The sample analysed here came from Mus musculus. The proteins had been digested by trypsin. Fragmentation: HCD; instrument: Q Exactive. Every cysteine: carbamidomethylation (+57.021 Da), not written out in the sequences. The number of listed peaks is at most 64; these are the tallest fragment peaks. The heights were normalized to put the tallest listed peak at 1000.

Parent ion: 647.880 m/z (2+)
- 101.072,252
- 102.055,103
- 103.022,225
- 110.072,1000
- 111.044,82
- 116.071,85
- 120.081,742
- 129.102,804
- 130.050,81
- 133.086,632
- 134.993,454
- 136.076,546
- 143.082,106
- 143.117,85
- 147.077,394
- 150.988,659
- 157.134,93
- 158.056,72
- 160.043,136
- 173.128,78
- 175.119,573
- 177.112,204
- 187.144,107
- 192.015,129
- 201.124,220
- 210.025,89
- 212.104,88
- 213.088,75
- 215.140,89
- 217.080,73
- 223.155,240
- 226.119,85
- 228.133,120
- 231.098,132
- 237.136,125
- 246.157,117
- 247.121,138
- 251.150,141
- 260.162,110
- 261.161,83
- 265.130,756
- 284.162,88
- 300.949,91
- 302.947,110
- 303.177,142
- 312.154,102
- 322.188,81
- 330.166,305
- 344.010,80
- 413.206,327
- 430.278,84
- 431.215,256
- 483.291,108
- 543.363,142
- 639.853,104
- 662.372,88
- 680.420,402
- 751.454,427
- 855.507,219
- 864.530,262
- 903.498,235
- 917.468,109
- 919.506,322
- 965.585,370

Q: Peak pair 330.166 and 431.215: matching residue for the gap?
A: The peaks are 101.049 apart, matching threonine (T) with residue mass 101.048.

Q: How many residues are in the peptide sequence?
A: Residue count: 12.

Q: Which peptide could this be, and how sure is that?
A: [Formyl]-TTVTLAHLLAAR
ID confidence: 85%

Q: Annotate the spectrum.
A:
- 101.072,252 ?
- 102.055,103 a1
- 103.022,225 ?
- 110.072,1000 imm H
- 111.044,82 ?
- 116.071,85 ?
- 120.081,742 ?
- 129.102,804 ?
- 130.050,81 b1
- 133.086,632 ?
- 134.993,454 ?
- 136.076,546 ?
- 143.082,106 ?
- 143.117,85 ?
- 147.077,394 ?
- 150.988,659 ?
- 157.134,93 ?
- 158.056,72 ?
- 160.043,136 ?
- 173.128,78 ?
- 175.119,573 y1
- 177.112,204 ?
- 187.144,107 ?
- 192.015,129 ?
- 201.124,220 ?
- 210.025,89 ?
- 212.104,88 ?
- 213.088,75 b2-H2O
- 215.140,89 ?
- 217.080,73 ?
- 223.155,240 ?
- 226.119,85 ?
- 228.133,120 ?
- 231.098,132 b2
- 237.136,125 ?
- 246.157,117 y2
- 247.121,138 ?
- 251.150,141 ?
- 260.162,110 ?
- 261.161,83 ?
- 265.130,756 ?
- 284.162,88 ?
- 300.949,91 ?
- 302.947,110 ?
- 303.177,142 ?
- 312.154,102 b3-H2O
- 322.188,81 internal LAH
- 330.166,305 b3
- 344.010,80 ?
- 413.206,327 b4-H2O
- 430.278,84 y4
- 431.215,256 b4
- 483.291,108 ?
- 543.363,142 y5
- 639.853,104 ?
- 662.372,88 ?
- 680.420,402 y6
- 751.454,427 y7
- 855.507,219 ?
- 864.530,262 ?
- 903.498,235 ?
- 917.468,109 ?
- 919.506,322 ?
- 965.585,370 y9

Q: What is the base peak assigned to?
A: What appears at m/z 110.072 is imm H, namely the immonium ion of histidine.

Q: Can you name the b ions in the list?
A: b1, b2, b3 and b4.

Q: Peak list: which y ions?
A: y1, y2, y4, y5, y6, y7 and y9.

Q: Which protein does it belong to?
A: Protein FAM98B (Fam98b, Q80VD1), residues 264 to 275.